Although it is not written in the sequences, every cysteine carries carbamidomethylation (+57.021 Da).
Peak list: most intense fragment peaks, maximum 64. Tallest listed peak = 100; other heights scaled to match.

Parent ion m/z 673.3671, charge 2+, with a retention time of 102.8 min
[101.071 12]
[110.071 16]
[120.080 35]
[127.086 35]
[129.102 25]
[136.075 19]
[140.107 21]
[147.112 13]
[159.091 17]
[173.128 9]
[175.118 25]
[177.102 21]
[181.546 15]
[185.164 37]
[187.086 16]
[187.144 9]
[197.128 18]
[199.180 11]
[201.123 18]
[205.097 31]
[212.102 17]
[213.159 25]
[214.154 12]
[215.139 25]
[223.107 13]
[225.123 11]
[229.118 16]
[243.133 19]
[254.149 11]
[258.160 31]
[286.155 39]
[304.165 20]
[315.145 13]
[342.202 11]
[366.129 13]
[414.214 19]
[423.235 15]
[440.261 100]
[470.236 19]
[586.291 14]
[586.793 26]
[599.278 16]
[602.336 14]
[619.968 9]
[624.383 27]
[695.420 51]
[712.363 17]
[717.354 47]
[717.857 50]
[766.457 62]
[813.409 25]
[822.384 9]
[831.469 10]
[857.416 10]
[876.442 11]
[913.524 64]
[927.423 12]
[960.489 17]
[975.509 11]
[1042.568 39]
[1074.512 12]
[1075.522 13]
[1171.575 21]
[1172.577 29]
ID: GFVEFAAK(prop)PPAR (confidence 90%)
Modifications: propionylation on K8; Calculated mass: 1344.7190 Da; Precursor error: +0.5 ppm; Explained intensity: 38%; Bonds covered: 8 of 11; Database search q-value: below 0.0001; Source protein: Paraspeckle component 1 (PSPC1, Q8WXF1); Species: Homo sapiens; Precursor neutral mass: 1344.720 Da; Order taken from the database: G1-F2, P9-A11
Fragment annotation: 175.118 y1, 440.261 y4, 624.383 y5, 695.420 y6, 766.457 y7, 913.524 y8, 1042.568 y9, 205.097 b2, 304.165 b3, 423.235 y4-NH3, 187.086 b2-H2O, 286.155 b3-H2O, 177.102 a2, 120.080 immonium F

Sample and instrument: The study covers Escherichia coli and Homo sapiens. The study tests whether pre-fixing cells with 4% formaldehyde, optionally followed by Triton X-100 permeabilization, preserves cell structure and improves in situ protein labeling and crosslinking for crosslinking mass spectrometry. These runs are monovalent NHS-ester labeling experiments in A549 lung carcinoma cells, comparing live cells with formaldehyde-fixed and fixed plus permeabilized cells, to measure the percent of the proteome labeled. Proteolytic enzyme: trypsin. Mass spectrometer Orbitrap Eclipse, fragmentation HCD.